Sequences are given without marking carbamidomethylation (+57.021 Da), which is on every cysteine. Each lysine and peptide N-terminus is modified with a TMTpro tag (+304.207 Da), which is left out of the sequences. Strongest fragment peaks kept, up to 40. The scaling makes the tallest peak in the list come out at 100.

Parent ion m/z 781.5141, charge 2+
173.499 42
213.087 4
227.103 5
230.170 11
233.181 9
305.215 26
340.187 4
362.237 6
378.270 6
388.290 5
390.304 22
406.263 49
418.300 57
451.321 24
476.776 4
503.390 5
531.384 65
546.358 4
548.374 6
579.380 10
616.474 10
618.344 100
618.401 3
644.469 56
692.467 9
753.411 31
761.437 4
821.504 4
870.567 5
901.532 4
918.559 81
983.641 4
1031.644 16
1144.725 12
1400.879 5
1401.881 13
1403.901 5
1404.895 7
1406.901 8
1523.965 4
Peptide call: IIIPEIQK, probability 99%
Modified residues: only the fixed ones | Elemental formula: C61[13C]14H130N12[15N]4O18 | Calculated monoisotopic mass: 1561.0100 Da | Error: +2.3 ppm | Share of listed intensity explained: 56% | Organism: Mus musculus | Order not shown by the fragments: none
Peak labels:
173.499 42 unassigned
213.087 4 unassigned
227.103 5 internal PE
230.170 11 unassigned
233.181 9 unassigned
305.215 26 intact tag
340.187 4 internal IPE
362.237 6 unassigned
378.270 6 unassigned
388.290 5 unassigned
390.304 22 a1
406.263 49 unassigned
418.300 57 b1
451.321 24 y1
476.776 4 unassigned
503.390 5 a2
531.384 65 b2
546.358 4 unassigned
548.374 6 unassigned
579.380 10 y2
616.474 10 a3
618.344 100 unassigned
618.401 3 unassigned
644.469 56 b3
692.467 9 y3
753.411 31 unassigned
761.437 4 unassigned
821.504 4 y4
870.567 5 b5
901.532 4 y5-NH3
918.559 81 y5
983.641 4 b6
1031.644 16 y6
1144.725 12 y7
1400.879 5 unassigned
1401.881 13 unassigned
1403.901 5 unassigned
1404.895 7 unassigned
1406.901 8 unassigned
1523.965 4 unassigned

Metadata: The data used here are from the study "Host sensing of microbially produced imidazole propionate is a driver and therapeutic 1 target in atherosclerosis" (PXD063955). The sample material stems from Mus musculus. The proteins were cleaved with trypsin. Precursors were fragmented using HCD; instrument: Orbitrap Fusion.